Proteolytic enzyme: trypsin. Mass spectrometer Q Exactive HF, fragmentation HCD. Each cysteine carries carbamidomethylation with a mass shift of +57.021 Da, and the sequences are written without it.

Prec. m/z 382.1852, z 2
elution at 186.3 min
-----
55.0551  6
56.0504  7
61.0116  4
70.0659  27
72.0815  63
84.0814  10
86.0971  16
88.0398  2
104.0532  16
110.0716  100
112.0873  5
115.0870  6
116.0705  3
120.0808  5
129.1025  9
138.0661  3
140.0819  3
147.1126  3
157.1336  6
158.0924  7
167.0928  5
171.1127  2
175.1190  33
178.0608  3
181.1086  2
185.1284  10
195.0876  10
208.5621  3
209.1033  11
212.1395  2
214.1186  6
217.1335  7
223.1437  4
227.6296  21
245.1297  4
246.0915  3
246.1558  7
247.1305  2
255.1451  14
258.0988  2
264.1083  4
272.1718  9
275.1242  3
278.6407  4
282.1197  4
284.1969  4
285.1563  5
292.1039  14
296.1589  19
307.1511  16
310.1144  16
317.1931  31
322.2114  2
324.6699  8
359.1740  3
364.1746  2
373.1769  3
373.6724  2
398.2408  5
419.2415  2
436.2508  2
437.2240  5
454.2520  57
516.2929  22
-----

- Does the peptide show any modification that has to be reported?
  No modifications to list.

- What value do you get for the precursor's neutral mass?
  Take the m/z, subtract 1.00728, multiply what remains by 2, and you get 762.356 Da.

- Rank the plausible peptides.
  DGHHAAR
Chance of being right: 99%
Lower-ranked matches: -

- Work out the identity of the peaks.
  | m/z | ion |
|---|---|
| 110.0716 | immonium H |
| 454.2520 | y4 |
| 175.1190 | y1 |
| 317.1931 | y3 |
| 227.6296 | y4(2+) |
| 296.1589 | y5(2+) |
| 310.1144 | b3 |
| 292.1039 | b3-H2O |
| 209.1033 | HA internal |
| 195.0876 | GH internal |
| 324.6699 | y6(2+) |
| 246.1558 | y2 |
| 158.0924 | y1-NH3 |
| 112.0873 | immonium R-NH3 |
| 167.0928 | GH-CO internal |
| 437.2240 | y4-NH3 |
| 282.1197 | a3 |
| 275.1242 | HH internal |
| 373.1769 | parent-H2O(2+) |
| 181.1086 | HA-CO internal |
| 88.0398 | a1 |
| 373.6724 | parent-NH3(2+) |
| 247.1305 | HH-CO internal |

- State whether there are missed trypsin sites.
  None.

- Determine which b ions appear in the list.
  b3.